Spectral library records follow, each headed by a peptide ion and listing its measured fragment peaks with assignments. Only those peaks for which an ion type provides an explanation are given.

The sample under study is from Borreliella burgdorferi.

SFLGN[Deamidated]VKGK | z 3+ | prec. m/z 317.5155
84.081 ... 29.1 imm(K-NH3); 86.097 ... 60.7 imm(L/I); 120.081 ... 100.0 imm(F); 129.102 ... 87.9 y_1-H2O
130.086 ... 10.8 y_1-NH3; 147.113 ... 12.8 y_1; 186.124 ... 3.4 y_2-H2O; 187.108 ... 4.8 y_2-NH3
204.134 ... 8.5 y_2; 216.153 ... 3.2 y_4(2+); 217.097 ... 9.0 b_2-H2O; 332.230 ... 10.8 y_3
431.298 ... 22.2 y_4; 432.257 ... 52.8 y_8(2+); 546.325 ... 13.2 y_5; 603.346 ... 4.5 y_6
ID confidence: 0.99